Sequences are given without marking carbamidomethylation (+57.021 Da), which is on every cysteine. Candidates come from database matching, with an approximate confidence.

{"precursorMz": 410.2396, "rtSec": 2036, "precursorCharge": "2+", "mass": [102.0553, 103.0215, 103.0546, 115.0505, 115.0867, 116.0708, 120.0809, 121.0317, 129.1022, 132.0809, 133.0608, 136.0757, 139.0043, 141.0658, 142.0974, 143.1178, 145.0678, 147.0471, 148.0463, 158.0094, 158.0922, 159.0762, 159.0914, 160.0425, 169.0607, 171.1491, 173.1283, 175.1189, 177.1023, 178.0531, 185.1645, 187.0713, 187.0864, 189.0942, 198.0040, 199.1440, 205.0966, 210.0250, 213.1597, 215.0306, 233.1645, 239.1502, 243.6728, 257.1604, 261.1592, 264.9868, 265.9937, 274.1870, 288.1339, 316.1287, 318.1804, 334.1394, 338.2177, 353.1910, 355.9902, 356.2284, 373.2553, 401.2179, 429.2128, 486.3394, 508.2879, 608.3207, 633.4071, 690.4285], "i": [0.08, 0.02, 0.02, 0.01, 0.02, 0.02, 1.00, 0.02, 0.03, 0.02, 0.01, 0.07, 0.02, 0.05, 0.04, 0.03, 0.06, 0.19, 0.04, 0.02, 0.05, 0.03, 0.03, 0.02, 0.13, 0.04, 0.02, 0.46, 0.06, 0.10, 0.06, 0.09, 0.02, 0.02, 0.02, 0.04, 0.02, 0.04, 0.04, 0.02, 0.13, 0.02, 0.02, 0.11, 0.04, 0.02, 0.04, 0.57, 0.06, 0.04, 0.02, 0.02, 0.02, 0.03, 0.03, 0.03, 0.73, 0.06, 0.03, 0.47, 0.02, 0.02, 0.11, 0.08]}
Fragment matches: a1 102.0553, imm F 120.0809, y1-NH3 158.0922, a2 159.0762, b2-H2O 169.0607, int. VV-CO 171.1491, y1 175.1189, int. GF-CO 177.1023, int. LV-CO 185.1645, b2 187.0713, int. VV 199.1440, int. GF 205.0966, int. LV 213.1597, int. FL-CO 233.1645, y4(2+) 243.6728, y2-NH3 257.1604, int. FL 261.1592, y2 274.1870, b3-H2O 316.1287, int. GFL 318.1804, b3 334.1394, y3-NH3 356.2284, y3 373.2553, b4-H2O 429.2128, y4 486.3394, y5 633.4071, y6 690.4285
Matches:
1. EGFLVVR (confidence 0.99)
Error: -0.5 ppm
Bond coverage: 6 of 6
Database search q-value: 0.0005
Residues whose order the peaks leave open: none

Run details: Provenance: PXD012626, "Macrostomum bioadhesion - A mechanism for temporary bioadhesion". Sample from Macrostomum lignano. Sample conditions: strain: DV1; material: adhesive footprints. For digestion, trypsin was used. Peptides were fragmented with HCD and the spectra were recorded on Q Exactive.